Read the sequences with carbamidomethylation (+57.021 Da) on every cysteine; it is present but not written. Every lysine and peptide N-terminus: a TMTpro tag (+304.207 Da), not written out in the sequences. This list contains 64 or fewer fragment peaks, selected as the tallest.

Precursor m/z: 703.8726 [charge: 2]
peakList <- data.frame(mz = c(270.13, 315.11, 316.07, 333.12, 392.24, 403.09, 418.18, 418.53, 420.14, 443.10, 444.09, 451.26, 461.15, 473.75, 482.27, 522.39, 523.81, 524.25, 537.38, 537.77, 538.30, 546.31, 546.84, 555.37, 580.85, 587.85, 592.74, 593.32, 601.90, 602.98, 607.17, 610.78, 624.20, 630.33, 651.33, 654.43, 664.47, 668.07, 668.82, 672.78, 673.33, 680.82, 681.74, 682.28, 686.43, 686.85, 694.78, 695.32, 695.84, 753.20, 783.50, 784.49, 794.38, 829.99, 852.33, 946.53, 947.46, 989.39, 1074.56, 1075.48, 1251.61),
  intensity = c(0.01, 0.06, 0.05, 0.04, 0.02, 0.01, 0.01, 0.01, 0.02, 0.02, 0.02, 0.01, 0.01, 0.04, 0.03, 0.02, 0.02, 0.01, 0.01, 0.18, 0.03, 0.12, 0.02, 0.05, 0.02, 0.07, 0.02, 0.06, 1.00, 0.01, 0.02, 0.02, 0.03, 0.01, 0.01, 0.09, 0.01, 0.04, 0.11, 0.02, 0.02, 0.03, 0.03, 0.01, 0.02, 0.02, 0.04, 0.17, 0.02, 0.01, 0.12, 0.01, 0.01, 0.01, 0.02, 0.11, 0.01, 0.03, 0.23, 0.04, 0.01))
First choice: IHVEYQQW, secure, 99%
Chemical formula: C60[13C]7H96N14[15N]2O17; Monoisotopic mass: 1405.7315 Da; Precursor mass error: -0.6 ppm; Matched intensity: 64%; Cleavages seen: 7 of 7; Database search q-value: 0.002; Protein match: Sugar ABC transporter, sugar-binding protein (KY5_1999c, A0A291Q6B2); Residues: 72-79; Measured neutral mass: 1405.731 Da
Peaks accounted for: 601.90 (b7^2+), 1074.56 (b6), 537.77 (b6^2+), 783.50 (b4), 946.53 (b5), 654.43 (b3), 315.11 (y2-H2O), 555.37 (b2), 473.75 (b5^2+), 694.78 (precursor-H2O^2+), 333.12 (y2), 1075.48 (b6 isotope), 624.20 (y4), 989.39 (y7), 392.24 (b4^2+), 443.10 (y3-H2O), 784.49 (b4 isotope), 947.46 (b5 isotope)

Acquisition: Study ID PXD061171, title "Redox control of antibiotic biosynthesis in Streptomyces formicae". Sample species: Streptomyces formicae. Protease used: trypsin. Mass spectrometer Orbitrap Eclipse, fragmentation CID. Fragments were measured at unit resolution, so match them within 0.5 m/z.